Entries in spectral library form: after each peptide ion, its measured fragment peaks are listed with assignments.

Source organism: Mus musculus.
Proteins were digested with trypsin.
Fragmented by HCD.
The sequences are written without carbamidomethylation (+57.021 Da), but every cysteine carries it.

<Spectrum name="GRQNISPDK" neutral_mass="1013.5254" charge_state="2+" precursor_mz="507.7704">
<mz>101.071 101.108 110.072 119.049 129.066 129.102 130.087 133.043 135.039 135.213 136.076 147.113 157.061 157.097 173.129 185.092 197.103 201.123 213.087 214.130 220.075 226.119 231.098 244.129 249.098 251.103 262.140 262.651 265.102 271.164 275.208 279.097 285.162 297.161 300.118 311.158 320.164 328.678 341.182 359.193 359.214 391.709 394.125 409.740 410.240 422.179 428.238 439.205 446.225 456.231 475.278 499.259 503.319 541.321 569.315 612.355 618.345 626.338 628.353 638.338 656.348 796.444 868.428 886.436</mz>
<intensity>7 3 27 3 3 100 73 9 6 3 61 84 3 3 4 19 15 7 23 11 3 3 3 10 3 3 41 10 9 22 3 3 4 6 5 4 4 9 11 63 4 3 8 3 4 3 3 8 19 45 3 3 4 48 27 4 8 12 38 25 72 12 44 9</intensity>
<assignment>"Imm-Q" "Imm-K" "" "" "" "y1-H2O" "y1-NH3" "" "" "" "" "y1" "" "int. SP-CO" "int. IS-CO" "int. SP" "b2-NH3" "int. IS" "int. PD" "b2" "" "" "" "y2-H2O" "" "" "y2" "" "" "" "" "" "b5 2+" "" "int. SPD" "" "b6-NH3 2+" "b6 2+" "y3-H2O" "y3" "" "" "" "" "" "" "a4" "b4-NH3" "y4" "b4" "" "precursor-NH3 2+" "" "a5" "b5" "" "" "" "a6" "b6-H2O" "b6" "" "b8" ""</assignment>
</Spectrum>
Estimated confidence: confident

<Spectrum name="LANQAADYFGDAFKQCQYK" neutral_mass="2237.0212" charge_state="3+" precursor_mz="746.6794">
<mz>101.071 110.072 115.087 120.081 129.102 130.086 132.077 133.043 136.076 141.066 143.082 147.113 157.133 159.092 171.113 185.128 186.087 187.071 187.108 209.056 209.103 226.082 226.119 235.144 243.108 244.093 251.102 258.108 263.139 276.171 283.144 286.139 289.096 297.119 299.171 310.176 311.138 314.145 316.198 320.124 323.135 340.161 350.135 368.156 372.224 393.176 465.172 598.264 622.789 696.324 708.314 709.299 726.325 777.856 778.357 835.369 854.419 870.888 906.406 1001.484 1072.521 1244.572 1245.559 1391.653</mz>
<intensity>19 14 8 53 56 17 29 7 100 7 8 26 53 8 7 36 11 8 11 7 7 22 13 13 32 8 14 18 8 8 13 19 10 23 9 16 7 20 9 12 11 7 9 14 21 10 8 16 9 13 8 7 23 12 16 11 20 12 9 13 9 22 8 10</intensity>
<assignment>"Imm-Q" "" "int. AA-CO" "Imm-F" "y1-H2O" "y1-NH3" "" "Imm-C(cam)" "Imm-Y" "" "int. AA" "y1" "a2" "" "" "b2" "int. AN" "int. AD" "" "" "" "" "" "" "int. NQ" "int. GDA" "" "int. AAD" "" "int. FK" "int. YF-CO" "" "int. QC" "" "b3" "y2" "int. YF" "int. ANQ" "" "int. FGD" "" "" "int. ADY" "" "" "" "" "y4" "y10 2+" "y11 2+" "" "y5-NH3" "y5" "y12 2+" "y12 2+ M+1" "y13 2+" "y6" "y14 2+" "y15 2+" "y7" "y8" "y10" "" "y11"</assignment>
</Spectrum>
Estimated confidence: confident

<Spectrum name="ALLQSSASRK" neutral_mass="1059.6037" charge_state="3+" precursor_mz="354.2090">
<mz>101.071 112.087 115.087 120.081 129.066 129.102 130.086 131.118 135.104 135.109 143.118 147.076 147.113 149.023 157.134 159.076 170.092 171.076 175.071 175.119 185.129 196.852 197.128 198.087 199.180 208.096 214.155 216.098 225.123 227.114 228.098 242.150 262.151 274.661 286.187 303.214 309.153 309.170 317.219 333.188 364.688 369.299 372.234 373.200 373.692 390.246 390.558 402.209 420.219 421.229 438.748 444.257 461.283 489.242 507.252 548.315 617.339 618.280 618.323 635.348 728.368 746.378 763.403 1058.652</mz>
<intensity>8 2 2 3 2 10 10 42 2 3 2 2 11 7 100 3 3 6 2 2 19 2 6 7 13 10 2 2 13 3 3 17 6 3 3 3 12 2 3 9 3 2 2 19 16 15 2 2 9 7 2 2 12 7 28 22 3 2 3 69 2 11 10 2</intensity>
<assignment>"Imm-Q" "Imm-R-NH3" "" "" "" "y1-H2O" "y1-NH3" "" "" "" "" "int. SS-CO" "y1" "" "a2" "int. SA" "" "" "int. SS" "" "b2" "" "" "int. QS-H2O" "" "" "int. LQ-CO" "int. QS" "" "" "" "int. LQ" "" "y5 2+" "y2-NH3" "y2" "" "y6-H2O 2+" "" "" "" "" "y3-H2O" "y7-H2O 2+" "y7-NH3 2+" "y3" "" "int. SASR" "" "" "y8 2+" "y4-NH3" "y4" "" "" "y5" "y6-H2O" "" "y6-NH3" "y6" "" "y7-NH3" "y7" ""</assignment>
</Spectrum>
Estimated confidence: confident